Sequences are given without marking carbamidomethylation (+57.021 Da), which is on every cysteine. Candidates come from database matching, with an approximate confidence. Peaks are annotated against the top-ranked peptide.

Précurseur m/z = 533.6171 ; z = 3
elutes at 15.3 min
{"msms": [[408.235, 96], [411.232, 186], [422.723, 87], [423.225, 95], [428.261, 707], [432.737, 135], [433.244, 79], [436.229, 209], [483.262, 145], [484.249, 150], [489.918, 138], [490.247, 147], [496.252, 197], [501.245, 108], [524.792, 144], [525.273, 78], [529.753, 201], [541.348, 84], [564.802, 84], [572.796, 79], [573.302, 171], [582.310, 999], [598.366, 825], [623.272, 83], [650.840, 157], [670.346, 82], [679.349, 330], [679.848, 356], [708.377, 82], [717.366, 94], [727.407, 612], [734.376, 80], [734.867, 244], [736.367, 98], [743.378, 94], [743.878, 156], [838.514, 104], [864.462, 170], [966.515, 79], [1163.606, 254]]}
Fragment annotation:
408.235: a4
411.232: y4-NH3
428.261: y4
432.737: y8++
436.229: b4
483.262: y9++
501.245: b9++
525.273: y10-NH3++
529.753: b10++
541.348: y5
573.302: y11-H2O++
582.310: y11++
598.366: y6
623.272: int PTTHEG
650.840: y12++
670.346: y13-H2O++
679.349: y13++
679.848: y13++ 13C
717.366: b7-H2O
727.407: y7
734.376: y14-H2O++
734.867: y14-NH3++
743.378: y14++
743.878: y14++ 13C
864.462: y8
1163.606: y11
Assignment: LQGHPTTHEGLPGVR
Estimated confidence: near certain, 99%
Other possibilities: none in contention
PTMs: none
Calculated monoisotopic mass: 1597.8325 Da
Share of listed intensity explained: 81%
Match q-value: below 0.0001
Neutral mass: 1597.829 Da
Order not shown by the fragments: P5-T6, P12-R15

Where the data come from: The sample is from Flavobacterium sp. F52. Enzyme used for proteolysis: trypsin. MS used: Orbitrap Fusion.